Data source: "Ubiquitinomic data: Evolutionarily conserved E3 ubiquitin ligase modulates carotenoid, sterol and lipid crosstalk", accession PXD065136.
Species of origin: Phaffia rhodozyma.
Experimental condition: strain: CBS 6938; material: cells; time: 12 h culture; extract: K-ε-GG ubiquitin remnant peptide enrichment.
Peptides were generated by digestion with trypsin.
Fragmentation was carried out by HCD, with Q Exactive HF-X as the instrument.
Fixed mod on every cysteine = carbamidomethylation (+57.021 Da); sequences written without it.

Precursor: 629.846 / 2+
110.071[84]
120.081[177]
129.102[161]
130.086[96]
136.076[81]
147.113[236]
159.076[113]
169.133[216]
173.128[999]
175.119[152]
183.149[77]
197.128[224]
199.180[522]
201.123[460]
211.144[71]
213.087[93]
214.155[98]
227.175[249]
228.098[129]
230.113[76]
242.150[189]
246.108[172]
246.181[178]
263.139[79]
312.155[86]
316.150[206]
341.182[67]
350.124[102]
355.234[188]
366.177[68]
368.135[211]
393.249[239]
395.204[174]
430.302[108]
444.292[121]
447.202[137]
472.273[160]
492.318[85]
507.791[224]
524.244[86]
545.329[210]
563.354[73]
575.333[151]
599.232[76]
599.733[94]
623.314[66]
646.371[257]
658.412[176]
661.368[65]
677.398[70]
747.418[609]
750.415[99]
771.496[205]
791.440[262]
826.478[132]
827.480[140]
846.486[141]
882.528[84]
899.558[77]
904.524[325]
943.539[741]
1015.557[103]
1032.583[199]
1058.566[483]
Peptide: TVDPVTAMGVLR, 99%
Modified residues: none
Chemical formula: C54H95N15O17S
Theoretical neutral mass: 1257.6751 Da
Bond coverage: 8 of 11
From protein: hydroxyacylglutathione hydrolase (A0A0F7SFH2)
Observed mass: 1257.677 Da
Stretches of unproven order: T1-V2, G9-L11
Ions assigned: 175.119: y1, 444.292: y4, 575.333: y5, 646.371: y6, 747.418: y7, 846.486: y8, 943.539: y9, 472.273: y9++, 1058.566: y10, 201.123: b2, 316.150: b3, 173.128: a2, 312.155: int(VDP)
Probably co-isolated: LLQINNAVFVK, charge 2, m/z 629.88; its peaks: 147.113: y1, 227.175: b2, 246.181: y2, 355.234: b3, 393.249: y3, 492.318: y4, 563.354: y5, 677.398: y6, 791.440: y7, 904.524: y8, 1032.583: y9